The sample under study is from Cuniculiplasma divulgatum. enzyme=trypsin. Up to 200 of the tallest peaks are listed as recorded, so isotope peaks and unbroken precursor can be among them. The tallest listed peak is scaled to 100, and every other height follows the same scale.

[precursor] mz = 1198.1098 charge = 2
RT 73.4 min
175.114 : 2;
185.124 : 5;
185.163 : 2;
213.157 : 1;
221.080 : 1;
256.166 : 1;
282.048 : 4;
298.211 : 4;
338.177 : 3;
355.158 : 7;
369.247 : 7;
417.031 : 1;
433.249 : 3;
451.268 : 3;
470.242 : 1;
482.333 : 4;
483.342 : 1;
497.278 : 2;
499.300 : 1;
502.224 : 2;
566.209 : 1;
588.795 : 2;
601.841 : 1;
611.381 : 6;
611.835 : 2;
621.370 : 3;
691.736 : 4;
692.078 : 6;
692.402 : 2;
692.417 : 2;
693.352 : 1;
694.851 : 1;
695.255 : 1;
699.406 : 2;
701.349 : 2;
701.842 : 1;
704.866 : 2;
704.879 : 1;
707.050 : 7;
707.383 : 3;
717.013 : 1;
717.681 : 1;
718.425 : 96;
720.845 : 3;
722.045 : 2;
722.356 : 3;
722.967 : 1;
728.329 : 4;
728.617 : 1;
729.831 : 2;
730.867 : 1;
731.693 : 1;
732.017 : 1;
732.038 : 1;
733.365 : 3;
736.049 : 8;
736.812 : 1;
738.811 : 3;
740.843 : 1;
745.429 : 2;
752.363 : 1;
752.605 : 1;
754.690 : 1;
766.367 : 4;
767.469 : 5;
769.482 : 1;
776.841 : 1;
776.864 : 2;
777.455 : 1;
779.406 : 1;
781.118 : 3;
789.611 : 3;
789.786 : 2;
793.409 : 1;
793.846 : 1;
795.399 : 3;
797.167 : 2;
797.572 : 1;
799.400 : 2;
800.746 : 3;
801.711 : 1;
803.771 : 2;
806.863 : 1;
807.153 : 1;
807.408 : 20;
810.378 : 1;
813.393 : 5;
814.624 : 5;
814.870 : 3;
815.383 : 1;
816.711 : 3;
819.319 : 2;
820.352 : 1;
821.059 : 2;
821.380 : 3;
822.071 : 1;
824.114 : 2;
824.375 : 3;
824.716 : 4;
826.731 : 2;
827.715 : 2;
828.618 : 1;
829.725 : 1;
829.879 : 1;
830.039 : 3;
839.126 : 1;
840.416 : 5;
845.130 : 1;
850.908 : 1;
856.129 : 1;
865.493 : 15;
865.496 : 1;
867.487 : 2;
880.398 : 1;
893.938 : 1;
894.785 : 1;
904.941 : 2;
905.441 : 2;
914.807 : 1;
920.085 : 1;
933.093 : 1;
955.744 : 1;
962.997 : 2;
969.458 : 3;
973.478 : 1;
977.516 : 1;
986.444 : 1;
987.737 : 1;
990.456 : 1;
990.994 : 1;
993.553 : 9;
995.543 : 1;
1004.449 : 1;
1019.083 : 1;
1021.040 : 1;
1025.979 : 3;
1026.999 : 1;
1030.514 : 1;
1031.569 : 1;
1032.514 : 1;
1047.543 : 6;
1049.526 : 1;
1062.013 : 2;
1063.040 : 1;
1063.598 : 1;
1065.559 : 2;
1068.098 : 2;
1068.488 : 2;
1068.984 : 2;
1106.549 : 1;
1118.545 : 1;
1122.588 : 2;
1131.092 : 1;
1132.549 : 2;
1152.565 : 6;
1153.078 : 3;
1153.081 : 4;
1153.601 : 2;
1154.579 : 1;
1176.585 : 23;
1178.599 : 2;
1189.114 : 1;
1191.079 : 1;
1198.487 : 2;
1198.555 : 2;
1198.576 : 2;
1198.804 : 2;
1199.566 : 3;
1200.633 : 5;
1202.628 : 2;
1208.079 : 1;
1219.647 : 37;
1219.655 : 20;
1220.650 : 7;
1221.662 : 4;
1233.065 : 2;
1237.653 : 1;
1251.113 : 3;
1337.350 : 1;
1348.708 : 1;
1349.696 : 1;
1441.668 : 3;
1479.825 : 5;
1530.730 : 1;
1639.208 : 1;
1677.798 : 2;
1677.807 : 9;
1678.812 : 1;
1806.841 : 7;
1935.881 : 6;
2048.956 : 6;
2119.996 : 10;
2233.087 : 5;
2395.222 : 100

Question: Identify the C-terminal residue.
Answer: R (arginine).

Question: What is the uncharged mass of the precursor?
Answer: 2394.205 Da, where the mass equals 2 times (m/z − 1.00728).

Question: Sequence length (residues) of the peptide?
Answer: The peptide is 21 residues long.

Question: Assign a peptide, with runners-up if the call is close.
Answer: IALALEGSEYEPEQFPGLIYR (secure)

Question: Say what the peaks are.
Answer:
- prec, 2395.222
- y6, 718.425
- y10, 1219.647
- b11, 1176.585
- y7, 865.493
- y8, 993.553
- y10 isotope, 1220.650
- b4, 369.247
- b10, 1047.543
- b6, 611.381
- y10 2nd isotope, 1221.662
- b3, 298.211
- b5, 482.333
- y2, 338.177
- y3, 451.268
- y5, 621.370
- y10-NH3, 1202.628
- b15, 1677.798
- y20-H2O++, 1132.549
- y9, 1122.588
- prec-H2O++, 1189.114
- b15 isotope, 1678.812
- y18++, 1049.526
- internal-ALA, 256.166
- y11, 1348.708
- b14, 1530.730

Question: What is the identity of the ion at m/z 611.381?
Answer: The m/z 611.381 peak is b6, meaning the first 6 residues (IALALE), charge 1+.

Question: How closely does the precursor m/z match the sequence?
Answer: With a calculated m/z of 1198.1126, the error comes to -2.4 ppm.